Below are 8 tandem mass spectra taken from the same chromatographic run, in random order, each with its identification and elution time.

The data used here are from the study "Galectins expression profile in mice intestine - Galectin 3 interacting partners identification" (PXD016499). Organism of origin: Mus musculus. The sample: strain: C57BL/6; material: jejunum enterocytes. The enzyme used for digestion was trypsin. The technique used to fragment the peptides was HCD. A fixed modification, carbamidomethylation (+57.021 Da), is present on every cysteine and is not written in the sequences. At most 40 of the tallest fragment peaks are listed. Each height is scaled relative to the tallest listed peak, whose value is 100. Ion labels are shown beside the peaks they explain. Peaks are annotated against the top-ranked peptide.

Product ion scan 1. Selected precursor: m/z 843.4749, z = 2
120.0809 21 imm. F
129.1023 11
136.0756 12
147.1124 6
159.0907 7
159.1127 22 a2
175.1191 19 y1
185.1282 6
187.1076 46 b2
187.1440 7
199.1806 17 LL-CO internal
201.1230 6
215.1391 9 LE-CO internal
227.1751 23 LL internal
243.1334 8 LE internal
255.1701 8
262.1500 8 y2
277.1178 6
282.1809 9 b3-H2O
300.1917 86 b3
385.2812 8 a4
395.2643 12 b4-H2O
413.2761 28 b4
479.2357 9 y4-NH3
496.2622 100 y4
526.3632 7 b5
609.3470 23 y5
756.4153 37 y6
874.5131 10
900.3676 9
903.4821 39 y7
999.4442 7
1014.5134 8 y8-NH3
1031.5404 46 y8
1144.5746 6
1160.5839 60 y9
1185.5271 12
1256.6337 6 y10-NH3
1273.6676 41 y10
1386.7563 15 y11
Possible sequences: {"SVLLLEQFFLPHSR": 0.99}
Recorded at 89.6 min

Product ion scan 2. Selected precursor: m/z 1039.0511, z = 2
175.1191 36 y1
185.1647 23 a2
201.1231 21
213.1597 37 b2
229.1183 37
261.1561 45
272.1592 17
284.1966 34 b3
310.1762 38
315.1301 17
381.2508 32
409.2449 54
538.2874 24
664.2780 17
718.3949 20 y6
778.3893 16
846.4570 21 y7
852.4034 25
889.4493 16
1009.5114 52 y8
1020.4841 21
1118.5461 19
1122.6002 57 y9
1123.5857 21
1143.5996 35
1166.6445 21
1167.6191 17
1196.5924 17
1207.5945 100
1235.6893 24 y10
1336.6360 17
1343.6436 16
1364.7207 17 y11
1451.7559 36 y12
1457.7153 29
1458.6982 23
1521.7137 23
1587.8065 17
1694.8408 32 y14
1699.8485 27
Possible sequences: {"VIAVDQSEILYQAMDIIR": 0.99}
Likely interfering peptide: QVVVEGQEPANFWM[Oxidation]ALGGK [z=2] - y3 at 261.1561 | y7 at 778.3893 | y11 at 1207.5945 | y12 at 1336.6360 | y14 at 1521.7137
Recorded at 101.9 min

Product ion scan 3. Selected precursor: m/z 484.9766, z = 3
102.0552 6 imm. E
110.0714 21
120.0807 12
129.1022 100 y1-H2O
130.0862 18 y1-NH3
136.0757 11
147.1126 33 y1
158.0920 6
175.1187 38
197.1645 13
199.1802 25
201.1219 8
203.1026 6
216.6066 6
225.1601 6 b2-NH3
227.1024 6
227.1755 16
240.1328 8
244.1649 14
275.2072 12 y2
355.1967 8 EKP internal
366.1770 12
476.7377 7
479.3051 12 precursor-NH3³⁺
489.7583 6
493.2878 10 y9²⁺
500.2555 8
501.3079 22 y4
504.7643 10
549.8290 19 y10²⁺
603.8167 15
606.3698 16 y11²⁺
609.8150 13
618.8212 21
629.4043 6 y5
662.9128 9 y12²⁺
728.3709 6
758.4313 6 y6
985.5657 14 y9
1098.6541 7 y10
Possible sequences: {"KLILGGLEKPEKK": 0.99}
Recorded at 28.2 min

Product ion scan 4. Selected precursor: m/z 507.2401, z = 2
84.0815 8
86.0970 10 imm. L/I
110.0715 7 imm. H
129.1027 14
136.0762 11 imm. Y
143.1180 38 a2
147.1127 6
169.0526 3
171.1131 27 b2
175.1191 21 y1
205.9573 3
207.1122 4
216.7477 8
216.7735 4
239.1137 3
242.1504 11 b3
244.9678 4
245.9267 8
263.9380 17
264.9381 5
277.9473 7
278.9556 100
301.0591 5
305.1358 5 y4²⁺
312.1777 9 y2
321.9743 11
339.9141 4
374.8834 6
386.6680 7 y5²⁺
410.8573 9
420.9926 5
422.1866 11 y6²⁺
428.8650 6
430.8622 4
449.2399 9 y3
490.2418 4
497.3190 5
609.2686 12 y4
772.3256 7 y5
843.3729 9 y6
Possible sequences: {"GLAYCHHR": 0.99}
Recorded at 16.7 min

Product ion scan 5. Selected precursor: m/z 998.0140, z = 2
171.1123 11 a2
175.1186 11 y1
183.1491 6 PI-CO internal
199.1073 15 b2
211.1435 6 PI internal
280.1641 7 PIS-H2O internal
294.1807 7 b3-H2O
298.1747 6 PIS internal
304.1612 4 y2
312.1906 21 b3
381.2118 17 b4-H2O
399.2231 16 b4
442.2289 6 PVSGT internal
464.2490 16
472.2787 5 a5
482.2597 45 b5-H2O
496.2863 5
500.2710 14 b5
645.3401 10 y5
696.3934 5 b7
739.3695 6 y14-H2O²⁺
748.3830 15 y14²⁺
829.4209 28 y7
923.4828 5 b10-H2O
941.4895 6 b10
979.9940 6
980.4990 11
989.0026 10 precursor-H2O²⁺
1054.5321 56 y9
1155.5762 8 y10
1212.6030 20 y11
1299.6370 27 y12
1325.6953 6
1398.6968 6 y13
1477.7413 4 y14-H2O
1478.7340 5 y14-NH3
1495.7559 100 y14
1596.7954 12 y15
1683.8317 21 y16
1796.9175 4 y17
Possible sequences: {"TPISTPVSGTPQPSPMIER": 0.99}
Recorded at 59.3 min

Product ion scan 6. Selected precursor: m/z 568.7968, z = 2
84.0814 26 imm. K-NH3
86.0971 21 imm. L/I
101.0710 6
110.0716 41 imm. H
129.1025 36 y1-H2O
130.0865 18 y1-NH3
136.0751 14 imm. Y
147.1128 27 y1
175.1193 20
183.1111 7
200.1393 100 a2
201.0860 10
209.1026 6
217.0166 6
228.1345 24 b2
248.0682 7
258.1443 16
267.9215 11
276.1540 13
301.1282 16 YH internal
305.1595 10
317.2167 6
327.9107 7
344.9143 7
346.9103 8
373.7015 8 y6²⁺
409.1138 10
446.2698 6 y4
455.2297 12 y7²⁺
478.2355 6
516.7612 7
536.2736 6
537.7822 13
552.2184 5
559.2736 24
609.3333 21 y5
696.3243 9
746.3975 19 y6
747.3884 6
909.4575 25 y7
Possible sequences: {"NIYHYGNKK": 0.99}
Recorded at 18.2 min

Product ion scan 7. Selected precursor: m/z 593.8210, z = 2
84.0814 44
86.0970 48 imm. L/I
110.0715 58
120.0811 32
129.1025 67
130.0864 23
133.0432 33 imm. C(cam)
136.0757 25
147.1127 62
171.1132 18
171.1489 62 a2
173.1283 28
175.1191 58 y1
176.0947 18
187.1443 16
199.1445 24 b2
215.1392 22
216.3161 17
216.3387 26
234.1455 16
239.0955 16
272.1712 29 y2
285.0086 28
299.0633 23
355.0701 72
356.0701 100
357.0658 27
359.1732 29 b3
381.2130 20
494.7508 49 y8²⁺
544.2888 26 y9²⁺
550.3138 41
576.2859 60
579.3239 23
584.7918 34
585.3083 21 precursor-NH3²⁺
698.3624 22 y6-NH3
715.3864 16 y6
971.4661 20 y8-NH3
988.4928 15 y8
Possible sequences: {"VVCLESARPR": 0.99}
Recorded at 28.8 min

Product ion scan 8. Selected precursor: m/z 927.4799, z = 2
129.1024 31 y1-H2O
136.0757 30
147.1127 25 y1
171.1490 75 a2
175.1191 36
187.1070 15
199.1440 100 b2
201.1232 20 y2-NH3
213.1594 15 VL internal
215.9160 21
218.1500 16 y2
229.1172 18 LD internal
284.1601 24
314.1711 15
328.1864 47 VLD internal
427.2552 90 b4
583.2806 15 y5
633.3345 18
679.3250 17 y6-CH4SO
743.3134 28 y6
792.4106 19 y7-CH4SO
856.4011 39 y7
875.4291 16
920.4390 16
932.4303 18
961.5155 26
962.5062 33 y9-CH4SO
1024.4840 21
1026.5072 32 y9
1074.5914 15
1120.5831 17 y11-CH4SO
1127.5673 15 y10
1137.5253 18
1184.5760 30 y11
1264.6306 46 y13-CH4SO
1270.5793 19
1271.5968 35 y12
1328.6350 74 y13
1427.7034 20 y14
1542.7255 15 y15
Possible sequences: {"VVLDVGSGTGILCM[Oxidation]FAAK": 0.99}
Recorded at 84.5 min